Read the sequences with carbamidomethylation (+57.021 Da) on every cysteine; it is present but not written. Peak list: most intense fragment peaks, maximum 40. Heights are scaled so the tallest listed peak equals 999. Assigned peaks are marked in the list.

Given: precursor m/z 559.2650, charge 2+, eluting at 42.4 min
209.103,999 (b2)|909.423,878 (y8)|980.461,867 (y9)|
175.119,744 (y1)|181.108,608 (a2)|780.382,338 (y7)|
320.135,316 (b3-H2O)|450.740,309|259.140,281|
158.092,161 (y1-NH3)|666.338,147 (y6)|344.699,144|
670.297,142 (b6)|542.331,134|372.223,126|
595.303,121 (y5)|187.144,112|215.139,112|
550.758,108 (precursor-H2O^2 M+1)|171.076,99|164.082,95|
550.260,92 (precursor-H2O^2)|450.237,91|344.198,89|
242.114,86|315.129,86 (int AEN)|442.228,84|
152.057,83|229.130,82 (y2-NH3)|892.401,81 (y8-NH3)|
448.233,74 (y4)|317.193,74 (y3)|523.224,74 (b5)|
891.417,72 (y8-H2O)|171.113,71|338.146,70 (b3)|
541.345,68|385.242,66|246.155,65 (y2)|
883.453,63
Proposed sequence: HAENAFMAAR, 99%
PTMs: none; Monoisotopic mass: 1116.5135 Da; Precursor error: +1.8 ppm; Matched intensity: 75%; Cleavages seen: 9 of 9; Taxon: Ruegeria pomeroyi; Observed mass: 1116.515 Da

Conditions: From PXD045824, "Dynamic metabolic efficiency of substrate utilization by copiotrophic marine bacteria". The study's record names Alteromonas macleodii and Ruegeria pomeroyi DSS-3. Recorded for this sample: strain: DSS-3; material: cells; medium: glucose + acetate. The digestion used trypsin. Instrument = Orbitrap Fusion.